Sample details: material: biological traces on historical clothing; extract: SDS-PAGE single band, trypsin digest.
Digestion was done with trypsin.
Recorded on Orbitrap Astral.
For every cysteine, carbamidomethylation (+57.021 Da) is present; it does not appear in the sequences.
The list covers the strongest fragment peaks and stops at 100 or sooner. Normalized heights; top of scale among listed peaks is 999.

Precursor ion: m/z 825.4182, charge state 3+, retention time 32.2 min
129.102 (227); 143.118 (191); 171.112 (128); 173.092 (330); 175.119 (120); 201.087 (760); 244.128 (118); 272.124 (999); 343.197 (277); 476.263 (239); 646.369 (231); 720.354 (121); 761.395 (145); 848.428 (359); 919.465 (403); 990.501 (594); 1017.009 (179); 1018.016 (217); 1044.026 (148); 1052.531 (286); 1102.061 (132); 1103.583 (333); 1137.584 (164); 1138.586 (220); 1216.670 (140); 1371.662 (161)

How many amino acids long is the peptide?
Residue count: 24.

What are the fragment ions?
| m/z | ion |
|---|---|
| 143.118 | internal-AV-CO |
| 171.112 | internal-AV |
| 173.092 | a2 |
| 175.119 | y1 |
| 201.087 | b2 |
| 244.128 | a3 |
| 272.124 | b3 |
| 343.197 | internal-IAAS |
| 476.263 | y4 |
| 646.369 | y6 |
| 761.395 | y7 |
| 848.428 | y8 |
| 919.465 | y9 |
| 990.501 | y10 |
| 1017.009 | y19++ |
| 1044.026 | y20-NH3++ |
| 1052.531 | y20++ |
| 1102.061 | y21++ |
| 1103.583 | y11 |
| 1137.584 | y22++ |
| 1216.670 | y12 |
| 1371.662 | b13 |

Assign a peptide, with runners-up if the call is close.
1. AEAVADDETLDKLIAASDAVMVAR - 0.99

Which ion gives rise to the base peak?
Identity of m/z 272.124: b3 - the first 3 residues (AEA), charge 1+.